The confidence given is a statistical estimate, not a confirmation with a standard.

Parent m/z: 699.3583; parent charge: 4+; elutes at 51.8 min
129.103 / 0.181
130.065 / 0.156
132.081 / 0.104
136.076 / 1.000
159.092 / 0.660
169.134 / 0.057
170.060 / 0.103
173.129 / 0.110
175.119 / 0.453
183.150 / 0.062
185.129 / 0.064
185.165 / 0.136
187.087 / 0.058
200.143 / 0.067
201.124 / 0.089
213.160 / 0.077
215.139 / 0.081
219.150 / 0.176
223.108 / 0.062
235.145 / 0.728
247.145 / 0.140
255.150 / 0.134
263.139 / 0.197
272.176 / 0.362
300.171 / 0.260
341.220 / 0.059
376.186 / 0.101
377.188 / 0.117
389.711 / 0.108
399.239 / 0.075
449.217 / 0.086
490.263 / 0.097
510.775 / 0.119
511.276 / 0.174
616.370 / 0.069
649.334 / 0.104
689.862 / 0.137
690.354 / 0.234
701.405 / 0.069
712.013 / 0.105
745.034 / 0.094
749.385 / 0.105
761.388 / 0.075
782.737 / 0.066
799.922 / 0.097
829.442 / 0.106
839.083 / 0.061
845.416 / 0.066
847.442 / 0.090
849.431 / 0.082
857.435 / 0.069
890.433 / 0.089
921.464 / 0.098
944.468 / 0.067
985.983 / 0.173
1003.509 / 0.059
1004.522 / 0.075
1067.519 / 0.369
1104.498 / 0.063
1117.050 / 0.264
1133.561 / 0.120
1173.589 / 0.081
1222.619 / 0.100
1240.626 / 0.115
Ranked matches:
1. YVWLVYEQDRPLKC(cam)DEPILSN(deam)R (confidence 98%)
Calculated mass: 2793.3796 Da
Precursor mass error: +8.8 ppm
Explained intensity: 61%
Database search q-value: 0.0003
Protein's organism: Homo sapiens
Annotation:
* 136.08 = imm Y
* 235.15 = a2
* 159.09 = imm W
* 175.12 = y1
* 1067.52 = y17++
* 272.18 = internal WL-CO
* 1117.05 = y18++
* 300.17 = internal WL
* 263.14 = b2
* 985.98 = y16++
* 185.17 = internal LV-CO
* 173.13 = internal LS-CO
* 829.44 = y7
* 712.01 = y17+++
* 921.46 = y15++
* 799.92 = y13++
* 490.26 = y4
* 745.03 = y18+++
* 201.12 = internal LS
* 449.22 = b3
* 1173.59 = y19++
* 213.16 = internal LV
* 399.24 = internal VWL
* 857.44 = y14++
* 944.47 = y8
* 782.74 = y19+++
* 1104.50 = y9

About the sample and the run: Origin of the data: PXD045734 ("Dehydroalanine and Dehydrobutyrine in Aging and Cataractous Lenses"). The biological material was derived from Homo sapiens. The sample: material: lens fiber cells; extract: urea-insoluble fraction; lens region: outer nucleus. The proteins had been digested by trypsin. Recorded with HCD fragmentation (instrument: Q Exactive).